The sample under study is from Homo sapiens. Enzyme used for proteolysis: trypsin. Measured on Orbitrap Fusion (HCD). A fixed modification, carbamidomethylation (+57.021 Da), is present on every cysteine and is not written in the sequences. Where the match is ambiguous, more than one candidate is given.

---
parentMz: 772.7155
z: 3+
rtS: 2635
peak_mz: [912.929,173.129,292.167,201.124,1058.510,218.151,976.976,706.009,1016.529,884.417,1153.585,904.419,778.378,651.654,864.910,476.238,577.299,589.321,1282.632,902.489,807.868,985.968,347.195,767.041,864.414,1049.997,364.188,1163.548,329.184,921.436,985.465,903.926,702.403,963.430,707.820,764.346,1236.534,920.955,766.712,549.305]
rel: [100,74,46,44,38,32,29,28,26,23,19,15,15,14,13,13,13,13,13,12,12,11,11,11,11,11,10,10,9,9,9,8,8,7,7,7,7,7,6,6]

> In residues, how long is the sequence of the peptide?
Residues: 20.

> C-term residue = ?
K = lysine.

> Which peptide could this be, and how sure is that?
TVYKGPN[+0.9840]CIEHNEALLEEAK - secure, 98%

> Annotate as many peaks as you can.
218.151,y2+
347.195,y3+
476.238,y4+
589.321,y5+
702.403,y6+
902.489,y8+
1016.529,y9+
1153.585,y10+
577.299,y10++
1282.632,y11+
778.378,y13++
884.417,y15++
912.929,y16++
976.976,y17++
651.654,y17+++
1058.510,y18++
706.009,y18+++
201.124,b2+
364.188,b3+
549.305,b5+
1163.548,b10+
807.868,b14++
864.414,b15++
920.955,b16++
985.465,b17++
1049.997,b18++
329.184,y3-H2O+
903.926,y16-H2O++
904.419,y16-NH3++
173.129,a2+
766.712,p-H2O+++
767.041,p-NH3+++
292.167,internal YK
864.910,b15++ 13C
985.968,b17++ 13C